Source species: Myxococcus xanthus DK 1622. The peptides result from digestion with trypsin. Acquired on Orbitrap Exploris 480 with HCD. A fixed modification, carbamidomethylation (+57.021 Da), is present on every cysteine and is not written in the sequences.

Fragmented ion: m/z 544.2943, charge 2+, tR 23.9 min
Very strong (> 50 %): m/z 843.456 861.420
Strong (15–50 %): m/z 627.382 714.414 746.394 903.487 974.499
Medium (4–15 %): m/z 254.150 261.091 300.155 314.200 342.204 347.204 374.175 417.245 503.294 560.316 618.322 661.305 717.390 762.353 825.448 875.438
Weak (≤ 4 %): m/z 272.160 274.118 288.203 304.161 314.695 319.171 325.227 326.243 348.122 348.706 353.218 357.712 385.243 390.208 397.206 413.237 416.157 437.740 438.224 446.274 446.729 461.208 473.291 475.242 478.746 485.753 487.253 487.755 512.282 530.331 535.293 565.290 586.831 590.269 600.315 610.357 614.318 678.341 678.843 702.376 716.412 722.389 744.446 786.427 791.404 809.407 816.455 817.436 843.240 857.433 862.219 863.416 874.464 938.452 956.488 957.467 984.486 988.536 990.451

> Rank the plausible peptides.
LMESPLLER
Posterior probability: 99%
Competing matches: none close

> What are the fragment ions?
843.456 [y7], 714.414 [y6], 627.382 [y5], 974.499 [y8], 825.448 [y7-18], 261.091 [internal-ME], 314.200 [y5(2+)], 374.175 [b3], 417.245 [y3], 530.331 [y4], 304.161 [y2], 348.122 [internal-MES], 535.293 [parent-18(2+)], 487.755 [y8(2+)], 956.488 [y8-18], 357.712 [y6(2+)], 461.208 [b4], 957.467 [y8-17], 478.746 [y8-18(2+)], 610.357 [y5-17], 348.706 [y6-18(2+)]
Probable second peptide in the scan: VLLTADGGWR/2 at m/z 544.30, with 326.243 [b3], 475.242 [y4], 590.269 [y5], 661.305 [y6], 762.353 [y7], 875.438 [y8]